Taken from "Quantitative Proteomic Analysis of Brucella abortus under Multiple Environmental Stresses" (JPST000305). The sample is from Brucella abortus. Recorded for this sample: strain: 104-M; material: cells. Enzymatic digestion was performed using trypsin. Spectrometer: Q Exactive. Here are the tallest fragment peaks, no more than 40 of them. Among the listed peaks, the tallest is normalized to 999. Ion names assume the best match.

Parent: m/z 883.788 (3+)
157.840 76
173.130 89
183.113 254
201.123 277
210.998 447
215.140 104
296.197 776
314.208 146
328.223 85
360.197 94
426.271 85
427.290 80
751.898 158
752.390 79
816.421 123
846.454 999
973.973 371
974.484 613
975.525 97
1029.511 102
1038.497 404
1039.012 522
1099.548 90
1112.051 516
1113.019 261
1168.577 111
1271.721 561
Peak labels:
  173.130 a2
  183.113 b2-H2O
  201.123 b2
  215.140 internal TL
  296.197 b3-H2O
  314.208 b3
  328.223 internal TLL
  360.197 y3
  426.271 internal PSLK
  427.290 b4
  751.898 y14++
  816.421 y15++
  846.454 y7
  973.973 y18++
  1029.511 y19-H2O++
  1038.497 y19++
  1112.051 y20++
  1168.577 y21++
  1271.721 y11
Putative IDs: {"VTLLFEGEEESGSPSLKPFLEANR": "90%"}
Mods: none; Calculated monoisotopic mass: 2648.3334 Da; Share of listed intensity explained: 71%; Bonds covered: 10 of 23; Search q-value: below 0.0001; Observed mass: 2648.342 Da; Order taken from the database: V1-T2, G7-E9, S11-S13, P14-K17, P18-E21, A22-R24